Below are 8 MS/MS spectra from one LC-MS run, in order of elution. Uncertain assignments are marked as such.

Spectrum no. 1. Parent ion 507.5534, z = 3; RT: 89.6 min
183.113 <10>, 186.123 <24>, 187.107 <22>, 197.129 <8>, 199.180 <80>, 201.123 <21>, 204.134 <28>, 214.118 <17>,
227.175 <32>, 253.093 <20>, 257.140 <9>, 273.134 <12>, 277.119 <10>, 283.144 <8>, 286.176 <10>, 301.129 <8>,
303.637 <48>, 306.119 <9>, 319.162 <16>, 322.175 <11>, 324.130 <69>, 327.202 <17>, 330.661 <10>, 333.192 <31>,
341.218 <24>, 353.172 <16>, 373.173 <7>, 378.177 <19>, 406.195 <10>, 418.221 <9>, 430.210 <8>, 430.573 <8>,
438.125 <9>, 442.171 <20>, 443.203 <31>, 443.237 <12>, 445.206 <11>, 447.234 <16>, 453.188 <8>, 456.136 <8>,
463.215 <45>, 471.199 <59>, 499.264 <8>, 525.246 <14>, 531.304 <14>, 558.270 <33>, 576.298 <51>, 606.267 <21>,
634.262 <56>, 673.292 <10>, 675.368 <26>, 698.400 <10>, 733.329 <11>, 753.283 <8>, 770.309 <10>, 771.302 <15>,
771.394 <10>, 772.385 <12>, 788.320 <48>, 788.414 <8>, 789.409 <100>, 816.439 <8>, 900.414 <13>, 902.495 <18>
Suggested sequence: ADHFYVDDE[Dehydrated]NWK
Confidence: 40%
Other contenders: ADHFYVDD[Dehydrated]ENWK (prob. 35%); ADHFYVD[Dehydrated]DENWK (prob. 10%)
Localization is not certain.
Matched peaks (top candidate):
m/z 306.12: b3-18
m/z 324.13: b3
m/z 333.19: y2
m/z 430.21: y3-17
m/z 443.20: a4
m/z 447.23: y3
m/z 453.19: b4-18
m/z 456.14: DDE[Dehydrated]N internal
m/z 471.20: b4
m/z 558.27: y4
m/z 606.27: a5
m/z 634.26: b5
m/z 673.29: y5
m/z 733.33: b6
m/z 770.31: y6-18
m/z 788.32: y6

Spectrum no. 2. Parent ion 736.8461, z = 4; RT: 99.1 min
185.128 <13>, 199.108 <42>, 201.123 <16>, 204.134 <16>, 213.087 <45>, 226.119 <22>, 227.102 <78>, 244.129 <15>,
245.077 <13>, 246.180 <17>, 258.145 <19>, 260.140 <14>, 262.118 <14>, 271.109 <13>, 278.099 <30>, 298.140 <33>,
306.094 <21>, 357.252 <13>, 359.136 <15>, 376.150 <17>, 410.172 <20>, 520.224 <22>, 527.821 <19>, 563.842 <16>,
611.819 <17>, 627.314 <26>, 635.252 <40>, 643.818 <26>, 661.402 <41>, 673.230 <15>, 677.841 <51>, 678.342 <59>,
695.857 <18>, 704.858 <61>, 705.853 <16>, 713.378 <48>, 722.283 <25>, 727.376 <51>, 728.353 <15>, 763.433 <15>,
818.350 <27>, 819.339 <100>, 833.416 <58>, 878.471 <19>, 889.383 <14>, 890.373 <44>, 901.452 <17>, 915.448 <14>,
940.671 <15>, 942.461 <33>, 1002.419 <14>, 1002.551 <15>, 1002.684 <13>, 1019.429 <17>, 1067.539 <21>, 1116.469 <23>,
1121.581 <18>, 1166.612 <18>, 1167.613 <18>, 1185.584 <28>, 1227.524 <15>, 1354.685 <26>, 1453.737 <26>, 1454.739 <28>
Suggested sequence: AAIKELQEHGYNVPDYPEAPSN[Deamidated]DEEK
Confidence: 90%
Mass error: +4.8 ppm
Matched peaks:
m/z 258.15: y2-18
m/z 298.14: PEA internal
m/z 376.15: PDY internal
m/z 410.17: y7(2+)
m/z 520.22: y4
m/z 611.82: b11-18(2+)
m/z 635.25: y5
m/z 673.23: PSN[Deamidated]DEE internal
m/z 677.84: b12(2+)
m/z 678.34: b12(2+)+i
m/z 722.28: y6
m/z 727.38: b13(2+)
m/z 819.34: y7
m/z 833.42: b15(2+)
m/z 890.37: y8
m/z 1116.47: y10
m/z 1354.69: b12
m/z 1453.74: b13
m/z 1454.74: b13+i

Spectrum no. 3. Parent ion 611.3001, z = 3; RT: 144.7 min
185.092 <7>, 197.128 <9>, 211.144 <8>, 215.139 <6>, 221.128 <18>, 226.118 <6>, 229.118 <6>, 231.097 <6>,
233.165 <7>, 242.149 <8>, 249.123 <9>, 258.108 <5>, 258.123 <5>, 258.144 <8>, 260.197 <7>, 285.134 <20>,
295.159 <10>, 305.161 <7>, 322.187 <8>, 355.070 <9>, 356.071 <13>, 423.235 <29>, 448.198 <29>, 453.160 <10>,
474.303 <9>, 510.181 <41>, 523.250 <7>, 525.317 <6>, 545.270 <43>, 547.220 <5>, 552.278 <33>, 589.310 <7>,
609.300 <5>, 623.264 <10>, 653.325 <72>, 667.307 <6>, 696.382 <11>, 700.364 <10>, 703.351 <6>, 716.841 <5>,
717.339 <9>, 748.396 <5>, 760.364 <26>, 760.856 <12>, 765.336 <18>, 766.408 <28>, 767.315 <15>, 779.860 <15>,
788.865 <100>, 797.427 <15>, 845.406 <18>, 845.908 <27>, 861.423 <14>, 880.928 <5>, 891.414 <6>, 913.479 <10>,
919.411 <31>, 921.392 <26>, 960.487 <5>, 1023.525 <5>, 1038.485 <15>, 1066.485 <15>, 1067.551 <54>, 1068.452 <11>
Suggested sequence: AAIGSVEDPGFLTETFR plus a sodium ion in place of a proton (+21.982 Da), site not determined
Confidence: 90%
Matched peaks:
m/z 197.13: LT-18 internal
m/z 215.14: LT internal
m/z 221.13: TF-28 internal
m/z 231.10: TE internal
m/z 242.15: AIG internal
m/z 249.12: TF internal
m/z 258.14: IGS internal
m/z 305.16: y2-17
m/z 322.19: y2
m/z 423.24: y3
m/z 453.16: SVE[Cation:Na]D internal
m/z 552.28: y4
m/z 653.33: y5
m/z 667.31: y11(2+)
m/z 716.84: y12(2+)
m/z 748.40: y6-18
m/z 765.34: b8
m/z 766.41: y6
m/z 779.86: y14-18(2+)
m/z 788.87: y14(2+)
m/z 845.41: y15(2+)
m/z 845.91: y15(2+)+i
m/z 880.93: y16(2+)
m/z 891.41: a10
m/z 913.48: y7
m/z 919.41: b10
m/z 1038.49: a11
m/z 1066.49: b11
m/z 1067.55: y9

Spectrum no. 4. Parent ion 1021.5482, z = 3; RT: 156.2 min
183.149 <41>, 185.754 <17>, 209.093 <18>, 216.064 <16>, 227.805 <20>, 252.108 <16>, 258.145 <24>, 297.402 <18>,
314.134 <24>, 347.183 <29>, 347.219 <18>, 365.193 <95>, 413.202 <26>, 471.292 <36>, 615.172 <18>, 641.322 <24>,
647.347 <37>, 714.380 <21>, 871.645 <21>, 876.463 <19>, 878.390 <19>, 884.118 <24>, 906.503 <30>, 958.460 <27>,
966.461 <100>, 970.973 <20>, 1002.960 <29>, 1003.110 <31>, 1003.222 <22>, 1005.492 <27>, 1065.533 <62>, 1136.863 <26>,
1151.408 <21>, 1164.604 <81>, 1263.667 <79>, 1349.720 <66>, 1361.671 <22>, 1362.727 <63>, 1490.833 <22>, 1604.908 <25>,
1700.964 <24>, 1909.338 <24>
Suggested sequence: INHPSEVVELDQPIKVVVVGFDENTKR selected as M+1
Confidence: 90%
Matched peaks:
m/z 252.11: NH internal
m/z 314.13: PSE internal
m/z 347.18: b3-18
m/z 365.19: b3
m/z 413.20: PSEV internal
m/z 647.35: y5
m/z 876.46: b8
m/z 906.50: y16-17(2+)
m/z 966.46: y8
m/z 1005.49: b9
m/z 1065.53: y9
m/z 1164.60: y10
m/z 1263.67: y11
m/z 1361.67: b12
m/z 1362.73: y12
m/z 1490.83: y13
m/z 1700.96: y15

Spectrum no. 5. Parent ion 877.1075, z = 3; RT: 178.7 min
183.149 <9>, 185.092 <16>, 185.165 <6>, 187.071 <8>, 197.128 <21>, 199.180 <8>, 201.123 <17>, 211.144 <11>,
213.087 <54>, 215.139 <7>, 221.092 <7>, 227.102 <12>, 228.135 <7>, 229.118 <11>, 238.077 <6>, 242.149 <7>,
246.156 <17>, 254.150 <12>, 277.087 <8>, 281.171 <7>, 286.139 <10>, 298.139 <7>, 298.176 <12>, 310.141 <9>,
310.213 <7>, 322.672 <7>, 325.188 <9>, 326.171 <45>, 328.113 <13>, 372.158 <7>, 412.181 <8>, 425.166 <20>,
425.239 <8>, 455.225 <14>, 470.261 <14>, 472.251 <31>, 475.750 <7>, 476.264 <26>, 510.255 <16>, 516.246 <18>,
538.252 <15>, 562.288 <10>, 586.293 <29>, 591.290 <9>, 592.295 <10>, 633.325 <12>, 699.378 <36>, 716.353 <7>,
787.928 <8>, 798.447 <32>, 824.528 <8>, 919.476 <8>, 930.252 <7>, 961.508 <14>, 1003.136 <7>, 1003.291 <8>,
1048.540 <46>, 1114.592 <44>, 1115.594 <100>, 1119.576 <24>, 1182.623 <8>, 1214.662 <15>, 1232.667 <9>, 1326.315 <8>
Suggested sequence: YGVELAPVGFDTM[Oxidation]LASYVLNPEAR selected as M+1
Confidence: 98%
Matched peaks:
m/z 221.09: b2
m/z 246.16: y2
m/z 254.15: PVG internal
m/z 286.14: GVE internal
m/z 298.14: PEA internal
m/z 325.19: LNP internal
m/z 412.18: NPEA internal
m/z 455.23: y4-17
m/z 472.25: y4
m/z 516.25: PVGFD internal
m/z 562.29: b5
m/z 586.29: y5
m/z 633.33: b6
m/z 699.38: y6
m/z 798.45: y7
m/z 961.51: y8
m/z 1048.54: y9
m/z 1119.58: y10
m/z 1214.66: y11-18
m/z 1232.67: y11

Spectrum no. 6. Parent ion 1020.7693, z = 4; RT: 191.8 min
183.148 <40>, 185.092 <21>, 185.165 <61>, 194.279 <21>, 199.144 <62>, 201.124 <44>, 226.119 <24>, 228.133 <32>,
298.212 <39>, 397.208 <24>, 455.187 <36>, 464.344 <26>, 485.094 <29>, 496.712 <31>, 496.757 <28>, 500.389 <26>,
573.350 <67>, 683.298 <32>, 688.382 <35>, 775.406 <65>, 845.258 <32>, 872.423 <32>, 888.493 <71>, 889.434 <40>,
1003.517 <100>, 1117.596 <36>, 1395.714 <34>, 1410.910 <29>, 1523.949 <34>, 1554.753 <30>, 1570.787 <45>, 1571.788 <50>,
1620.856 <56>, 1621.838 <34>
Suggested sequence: FVQGETNIPEILVYVEEAHN[Deamidated]ILPAGNDLDLSDIWVR
Confidence: 35%
Other contenders: FVQGETNIPEILVYVEEAHNILPAGN[Deamidated]DLDLSDIWVR (prob. 10%); FVQGETN[Deamidated]IPEILVYVEEAHNILPAGNDLDLSDIWVR (prob. 5%)
Matched peaks (top candidate):
m/z 226.12: PAG internal
m/z 455.19: PAGND internal
m/z 573.35: y4
m/z 688.38: y5
m/z 775.41: y6
m/z 872.42: b8-17
m/z 888.49: y7
m/z 889.43: b8
m/z 1003.52: y8
m/z 1570.79: y14
m/z 1571.79: y14+i

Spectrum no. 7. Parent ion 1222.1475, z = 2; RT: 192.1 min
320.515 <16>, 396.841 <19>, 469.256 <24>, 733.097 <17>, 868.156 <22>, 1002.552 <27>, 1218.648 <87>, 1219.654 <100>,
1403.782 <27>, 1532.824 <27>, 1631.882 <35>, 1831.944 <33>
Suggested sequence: no reliable match

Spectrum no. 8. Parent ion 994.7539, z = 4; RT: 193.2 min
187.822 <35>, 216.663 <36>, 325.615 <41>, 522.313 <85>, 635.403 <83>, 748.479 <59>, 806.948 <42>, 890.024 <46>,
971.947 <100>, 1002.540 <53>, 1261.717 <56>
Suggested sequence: AASNPGHTGREPYNYIMTYLSNIYDDGLLILPIHR selected as M+1
Confidence: 55%
Matched peaks:
m/z 522.31: y4
m/z 635.40: y5
m/z 748.48: y6
m/z 971.95: b18-18(2+)
m/z 1261.72: y11

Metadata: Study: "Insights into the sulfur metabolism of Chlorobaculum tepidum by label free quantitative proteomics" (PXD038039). The sample analysed here came from Chlorobaculum tepidum TLS. Sample details: material: whole cell lysate; time: 20 hours post incubation. Proteins were proteolysed with trypsin. Spectra were acquired by HCD fragmentation.